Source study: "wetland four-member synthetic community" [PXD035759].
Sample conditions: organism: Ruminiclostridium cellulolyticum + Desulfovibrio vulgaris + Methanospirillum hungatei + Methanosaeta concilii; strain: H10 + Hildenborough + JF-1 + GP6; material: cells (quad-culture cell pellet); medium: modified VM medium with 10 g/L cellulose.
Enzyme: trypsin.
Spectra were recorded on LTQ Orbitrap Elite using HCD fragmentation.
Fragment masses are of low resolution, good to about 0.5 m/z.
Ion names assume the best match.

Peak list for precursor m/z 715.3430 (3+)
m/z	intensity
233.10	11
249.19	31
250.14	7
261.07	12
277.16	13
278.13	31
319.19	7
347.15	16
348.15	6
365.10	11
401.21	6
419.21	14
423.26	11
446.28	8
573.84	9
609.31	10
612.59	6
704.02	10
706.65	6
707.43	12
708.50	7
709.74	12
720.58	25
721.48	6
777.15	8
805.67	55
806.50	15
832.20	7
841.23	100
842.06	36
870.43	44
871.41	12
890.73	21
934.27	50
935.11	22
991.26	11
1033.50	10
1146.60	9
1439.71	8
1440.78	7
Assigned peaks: 841.23 y16^2, 805.67 y15^2, 934.27 y18^2, 278.13 b2, 720.58 y13^2, 890.73 y17^2, 347.15 b3-18, 419.21 y7^2, 261.07 b2-17, 365.10 b3, 423.26 y3, 991.26 y19^2, 1033.50 b10-17, 609.31 y5, 777.15 y14^2, 1439.71 y13, 446.28 b4-18, 1440.78 y13 iso1, 612.59 y11^2
Best match: YNSVAGITDESGNKVADFEK
Chance of being right: 99%
Mods: none
Theoretical neutral mass: 2143.0069 Da
Precursor mass error: +0.1 ppm
Intensity explained: 59%
Cleavages seen: 11 of 19
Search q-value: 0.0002
Protein: SLH domain-containing protein (Ccel_3398, B8I1Q1)
Neutral mass: 2143.007 Da